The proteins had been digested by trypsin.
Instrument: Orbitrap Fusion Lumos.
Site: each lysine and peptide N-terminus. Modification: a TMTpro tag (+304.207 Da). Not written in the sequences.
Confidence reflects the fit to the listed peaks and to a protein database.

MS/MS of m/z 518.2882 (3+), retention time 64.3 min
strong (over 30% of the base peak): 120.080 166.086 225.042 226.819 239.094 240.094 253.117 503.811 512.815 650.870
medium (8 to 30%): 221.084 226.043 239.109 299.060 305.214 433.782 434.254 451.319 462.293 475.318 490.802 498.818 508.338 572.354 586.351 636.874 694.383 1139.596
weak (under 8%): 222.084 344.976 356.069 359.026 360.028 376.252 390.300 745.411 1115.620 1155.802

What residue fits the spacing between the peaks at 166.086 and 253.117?
Taking the difference yields 87.031, in agreement with serine (S), residue mass 87.032.

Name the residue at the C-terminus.
It is phenylalanine (F).

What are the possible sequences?
EKGTFESF [confident, 99%]

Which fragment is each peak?
120.080: immonium F
650.870: b6++
512.815: b4++
166.086: y1
503.811: b4-H2O++
253.117: y2
586.351: b5++
462.293: b3++
434.254: b1
305.214: cleaved tag
433.782: b2++
694.383: b7++

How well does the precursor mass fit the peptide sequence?
Theoretical m/z = 518.2883, thus error = -0.2 ppm.

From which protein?
Asparaginase (aspG, Q6MHB7), residues 165 to 172.

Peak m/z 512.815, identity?
That's b4++ at m/z 512.815, in other words the first 4 residues (EKGT), charge 2+.